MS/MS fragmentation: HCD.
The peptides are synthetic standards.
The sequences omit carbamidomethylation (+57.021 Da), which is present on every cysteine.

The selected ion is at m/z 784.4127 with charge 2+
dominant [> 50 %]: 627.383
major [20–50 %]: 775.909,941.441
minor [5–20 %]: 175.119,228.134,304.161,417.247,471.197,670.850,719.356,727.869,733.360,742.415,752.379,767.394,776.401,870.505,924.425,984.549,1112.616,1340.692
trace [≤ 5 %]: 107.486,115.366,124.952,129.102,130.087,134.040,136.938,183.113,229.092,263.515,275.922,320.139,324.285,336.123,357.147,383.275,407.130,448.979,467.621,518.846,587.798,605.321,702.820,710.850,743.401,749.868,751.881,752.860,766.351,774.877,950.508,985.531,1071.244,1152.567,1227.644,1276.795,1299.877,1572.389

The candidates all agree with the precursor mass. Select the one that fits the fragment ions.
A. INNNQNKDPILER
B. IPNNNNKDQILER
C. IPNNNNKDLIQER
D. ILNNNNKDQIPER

The answer is A, INNNQNKDPILER.

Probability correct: 99%
Identified fragments:
mz,ion
175.12,y1+
304.16,y2+
417.25,y3+
627.38,y5+
742.42,y6+
870.51,y7+
984.55,y8+
1112.62,y9+
1340.69,y11+
670.85,y11++
727.87,y12++
228.13,b2+
941.44,b8+
605.32,y10-NH3++
719.36,y12-NH3++
924.43,b8-NH3+
775.91,precursor-NH3++
229.09,int(NN)
471.20,int(NNNQ)